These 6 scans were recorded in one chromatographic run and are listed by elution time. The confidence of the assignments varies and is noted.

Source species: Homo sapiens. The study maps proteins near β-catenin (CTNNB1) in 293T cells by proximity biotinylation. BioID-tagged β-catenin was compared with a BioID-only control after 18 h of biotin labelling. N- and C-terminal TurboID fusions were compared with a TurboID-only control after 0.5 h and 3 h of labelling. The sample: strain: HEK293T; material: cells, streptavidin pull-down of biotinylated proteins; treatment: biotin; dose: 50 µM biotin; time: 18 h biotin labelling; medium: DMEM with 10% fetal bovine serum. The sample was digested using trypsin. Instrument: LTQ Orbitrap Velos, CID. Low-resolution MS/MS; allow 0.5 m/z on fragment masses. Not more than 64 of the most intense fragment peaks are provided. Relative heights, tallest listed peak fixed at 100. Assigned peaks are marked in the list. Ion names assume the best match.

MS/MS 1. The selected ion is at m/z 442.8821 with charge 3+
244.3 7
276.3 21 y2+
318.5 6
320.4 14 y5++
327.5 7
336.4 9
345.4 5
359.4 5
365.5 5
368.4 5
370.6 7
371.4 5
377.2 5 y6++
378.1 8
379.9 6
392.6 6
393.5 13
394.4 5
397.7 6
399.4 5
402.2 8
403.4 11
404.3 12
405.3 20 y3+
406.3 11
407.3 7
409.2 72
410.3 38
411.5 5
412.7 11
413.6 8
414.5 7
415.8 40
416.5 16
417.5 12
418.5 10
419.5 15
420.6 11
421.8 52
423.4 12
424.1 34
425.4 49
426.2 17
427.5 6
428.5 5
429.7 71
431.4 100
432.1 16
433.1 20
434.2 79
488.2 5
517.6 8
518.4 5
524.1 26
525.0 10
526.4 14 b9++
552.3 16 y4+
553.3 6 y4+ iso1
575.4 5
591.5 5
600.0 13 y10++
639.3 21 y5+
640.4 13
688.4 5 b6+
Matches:
#1 KKESTNSM(+15.99)ETR - 90%
Molecular formula: C51H91N17O22S
Organism: Homo sapiens
Measured neutral mass: 1325.624 Da

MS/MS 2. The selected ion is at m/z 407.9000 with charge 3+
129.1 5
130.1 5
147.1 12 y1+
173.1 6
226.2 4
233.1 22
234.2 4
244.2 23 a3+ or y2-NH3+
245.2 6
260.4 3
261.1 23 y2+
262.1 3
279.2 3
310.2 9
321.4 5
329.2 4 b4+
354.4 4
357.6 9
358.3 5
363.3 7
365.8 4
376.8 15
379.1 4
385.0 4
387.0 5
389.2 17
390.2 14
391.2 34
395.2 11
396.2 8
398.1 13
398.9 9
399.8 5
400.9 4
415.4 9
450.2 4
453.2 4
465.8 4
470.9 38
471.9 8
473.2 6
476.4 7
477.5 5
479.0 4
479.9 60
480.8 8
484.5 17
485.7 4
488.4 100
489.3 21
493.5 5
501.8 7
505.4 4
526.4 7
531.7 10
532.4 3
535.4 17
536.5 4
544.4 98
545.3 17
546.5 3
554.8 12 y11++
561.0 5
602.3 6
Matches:
#1 LGTGTTAVFINK - 65%
#2 another sequence or form - 35%
Measured neutral mass: 1220.678 Da

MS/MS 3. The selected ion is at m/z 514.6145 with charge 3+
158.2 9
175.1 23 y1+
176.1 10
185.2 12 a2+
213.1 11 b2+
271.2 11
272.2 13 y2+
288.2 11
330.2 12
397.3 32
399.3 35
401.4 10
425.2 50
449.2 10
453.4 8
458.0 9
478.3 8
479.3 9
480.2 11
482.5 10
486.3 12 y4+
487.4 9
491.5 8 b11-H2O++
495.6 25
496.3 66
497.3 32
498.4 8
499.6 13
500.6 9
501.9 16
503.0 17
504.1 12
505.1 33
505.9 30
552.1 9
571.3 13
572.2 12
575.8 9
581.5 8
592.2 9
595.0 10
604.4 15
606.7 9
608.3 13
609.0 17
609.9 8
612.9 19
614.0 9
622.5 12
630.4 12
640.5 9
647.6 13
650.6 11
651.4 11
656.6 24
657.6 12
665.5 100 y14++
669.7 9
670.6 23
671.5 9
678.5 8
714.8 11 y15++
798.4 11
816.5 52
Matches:
#1 LVTGNPSTGTAGTIPR - 65%
#2 another sequence or form - 35%
Measured neutral mass: 1540.822 Da

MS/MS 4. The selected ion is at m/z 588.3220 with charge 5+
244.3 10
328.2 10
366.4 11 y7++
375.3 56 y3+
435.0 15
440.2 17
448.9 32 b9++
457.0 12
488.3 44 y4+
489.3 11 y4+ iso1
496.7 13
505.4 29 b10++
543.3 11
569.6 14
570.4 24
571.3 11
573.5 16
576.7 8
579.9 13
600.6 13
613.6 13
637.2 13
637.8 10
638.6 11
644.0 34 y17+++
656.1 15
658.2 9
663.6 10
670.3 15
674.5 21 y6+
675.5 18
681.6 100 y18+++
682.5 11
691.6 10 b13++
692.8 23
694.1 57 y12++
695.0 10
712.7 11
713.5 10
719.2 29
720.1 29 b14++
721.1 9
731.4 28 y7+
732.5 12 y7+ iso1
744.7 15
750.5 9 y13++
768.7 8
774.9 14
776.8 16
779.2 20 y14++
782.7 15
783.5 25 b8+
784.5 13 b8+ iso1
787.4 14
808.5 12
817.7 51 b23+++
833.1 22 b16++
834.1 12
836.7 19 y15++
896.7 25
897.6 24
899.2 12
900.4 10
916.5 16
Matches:
#1 GIDKQGALLLEQDGIIKPWMGGEISLR - 99%
Molecular formula: C131H217N35O39S
Organism: Escherichia coli
Measured neutral mass: 2936.574 Da

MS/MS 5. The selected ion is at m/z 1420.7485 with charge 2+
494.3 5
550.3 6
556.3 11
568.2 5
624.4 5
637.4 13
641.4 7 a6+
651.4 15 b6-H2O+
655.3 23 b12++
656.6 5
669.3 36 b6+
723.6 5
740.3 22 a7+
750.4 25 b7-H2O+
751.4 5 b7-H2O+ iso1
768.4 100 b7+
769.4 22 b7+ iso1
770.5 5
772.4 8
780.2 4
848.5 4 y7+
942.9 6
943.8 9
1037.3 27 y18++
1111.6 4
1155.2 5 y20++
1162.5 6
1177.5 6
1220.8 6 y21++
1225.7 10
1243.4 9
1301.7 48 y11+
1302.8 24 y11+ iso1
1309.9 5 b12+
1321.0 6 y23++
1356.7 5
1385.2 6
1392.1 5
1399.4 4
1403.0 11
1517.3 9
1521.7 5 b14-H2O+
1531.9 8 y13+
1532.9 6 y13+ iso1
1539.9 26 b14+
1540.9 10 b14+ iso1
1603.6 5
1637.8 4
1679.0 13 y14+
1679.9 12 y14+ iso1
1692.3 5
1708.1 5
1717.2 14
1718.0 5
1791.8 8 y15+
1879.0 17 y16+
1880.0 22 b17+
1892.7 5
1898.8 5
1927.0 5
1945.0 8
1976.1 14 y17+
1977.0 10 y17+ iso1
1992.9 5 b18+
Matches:
#1 ISSLMHVPPSLFTEPNEISQYLPIK - 99%
Molecular formula: C131H206N30O38S
Organism: Homo sapiens
Measured neutral mass: 2839.482 Da

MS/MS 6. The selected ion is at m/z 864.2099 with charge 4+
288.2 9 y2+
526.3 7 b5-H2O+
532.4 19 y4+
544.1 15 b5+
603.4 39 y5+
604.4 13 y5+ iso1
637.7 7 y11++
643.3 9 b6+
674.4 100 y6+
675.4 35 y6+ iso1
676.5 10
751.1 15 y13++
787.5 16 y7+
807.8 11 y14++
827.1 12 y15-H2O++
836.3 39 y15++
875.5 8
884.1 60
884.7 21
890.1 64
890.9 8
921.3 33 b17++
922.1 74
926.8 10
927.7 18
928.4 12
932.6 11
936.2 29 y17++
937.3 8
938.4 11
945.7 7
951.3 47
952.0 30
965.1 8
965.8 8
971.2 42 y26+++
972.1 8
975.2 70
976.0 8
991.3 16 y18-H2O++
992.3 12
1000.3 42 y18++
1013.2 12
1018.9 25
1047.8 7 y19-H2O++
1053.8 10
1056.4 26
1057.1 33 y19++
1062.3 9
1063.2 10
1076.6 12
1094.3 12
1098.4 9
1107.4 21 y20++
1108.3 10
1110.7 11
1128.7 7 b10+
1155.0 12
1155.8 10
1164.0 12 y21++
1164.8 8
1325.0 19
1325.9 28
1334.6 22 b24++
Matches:
#1 VEESVVNQGWITLQEAGINLDRNTLAAMLIR - 99%
Molecular formula: C150H249N43O48S
Organism: Escherichia coli
Measured neutral mass: 3452.810 Da